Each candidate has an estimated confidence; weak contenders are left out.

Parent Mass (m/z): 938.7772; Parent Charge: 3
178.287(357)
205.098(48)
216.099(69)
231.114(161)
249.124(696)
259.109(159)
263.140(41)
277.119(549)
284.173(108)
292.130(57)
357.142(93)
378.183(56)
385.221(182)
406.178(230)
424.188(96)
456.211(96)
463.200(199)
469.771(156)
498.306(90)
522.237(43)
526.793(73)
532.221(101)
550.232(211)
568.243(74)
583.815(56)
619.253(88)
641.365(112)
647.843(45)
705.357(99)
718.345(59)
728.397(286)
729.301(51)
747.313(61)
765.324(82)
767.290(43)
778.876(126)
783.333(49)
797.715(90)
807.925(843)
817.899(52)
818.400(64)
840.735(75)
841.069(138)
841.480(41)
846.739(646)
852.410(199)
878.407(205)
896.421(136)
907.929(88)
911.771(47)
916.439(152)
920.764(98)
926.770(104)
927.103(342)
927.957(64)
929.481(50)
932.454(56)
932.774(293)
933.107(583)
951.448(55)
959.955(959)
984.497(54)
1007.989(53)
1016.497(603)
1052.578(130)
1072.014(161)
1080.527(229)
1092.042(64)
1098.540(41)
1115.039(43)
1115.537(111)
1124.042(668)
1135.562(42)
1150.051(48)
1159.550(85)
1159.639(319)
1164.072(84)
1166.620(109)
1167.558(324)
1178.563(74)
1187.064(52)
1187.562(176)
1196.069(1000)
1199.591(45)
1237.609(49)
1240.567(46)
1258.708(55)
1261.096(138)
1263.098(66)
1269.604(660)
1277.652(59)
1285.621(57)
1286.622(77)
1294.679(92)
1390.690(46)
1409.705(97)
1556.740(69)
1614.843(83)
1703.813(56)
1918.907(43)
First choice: EFFGSSQLSQFM(ox)DQNNPLSE(me)ITHK
Posterior probability: 90%
Modified residues: oxidation on M12 and methylation on E20
Monoisotopic mass: 2813.2967 Da
Mass error: +4.7 ppm
Explained intensity: 75%
Bonds covered: 21 of 23
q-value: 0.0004
Protein match: DNA-directed RNA polymerase subunit beta (rpoB, P0A8V4)
Residues: 504-527
Taxon: Escherichia coli
Observed mass: 2813.310 Da
Ions assigned:
205.098 → internal FG
216.099 → internal SQ
249.124 → a_2+
259.109 → b_2-H2O+
277.119 → b_2+
284.173 → y_2+
292.130 → internal FGS
385.221 → y_3+
406.178 → b_3-H2O+
424.188 → b_3+
463.200 → b_4-H2O+
469.771 → y_8++
498.306 → y_4+
526.793 → y_9++
550.232 → b_5-H2O+
568.243 → b_5+
583.815 → y_10++
641.365 → y_5+
647.843 → y_11++
705.357 → y_12++
728.397 → y_6+
765.324 → b_7-H2O+
778.876 → y_13++
783.333 → b_7+
797.715 → y_21+++
841.480 → y_7+
846.739 → y_22+++
852.410 → y_14++
878.407 → b_8-H2O+
896.421 → b_8+
907.929 → y_15-NH3++
916.439 → y_15++
927.957 → y_16-CH4SO++
932.774 → precursor-H2O+++
933.107 → precursor-NH3+++
951.448 → y_16-NH3++
959.955 → y_16++
984.497 → y_17-CH4SO++
1007.989 → y_17-NH3++
1016.497 → y_17++
1052.578 → y_9+
1072.014 → y_18-NH3++
1080.527 → y_18++
1092.042 → y_19-CH4SO++
1115.039 → y_19-H2O++
1115.537 → y_19-NH3++
1124.042 → y_19++
1135.562 → y_20-CH4SO++
1164.072 → y_21-CH4SO++
1166.620 → y_10+
1167.558 → y_20++
1187.064 → y_21-H2O++
1187.562 → y_21-NH3++
1196.069 → y_21++
1237.609 → y_22-CH4SO++
1240.567 → b_11-H2O+
1261.096 → y_22-NH3++
1269.604 → y_22++
1277.652 → y_11-NH3+
1294.679 → y_11+
1409.705 → y_12+
1556.740 → y_13+
1703.813 → y_14+
1918.907 → y_16+

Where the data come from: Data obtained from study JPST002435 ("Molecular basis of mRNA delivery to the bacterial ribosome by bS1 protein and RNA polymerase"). This sample is of Escherichia coli origin. The peptides come from proteins digested with trypsin. How were the spectra acquired? On Orbitrap Fusion Lumos, using HCD.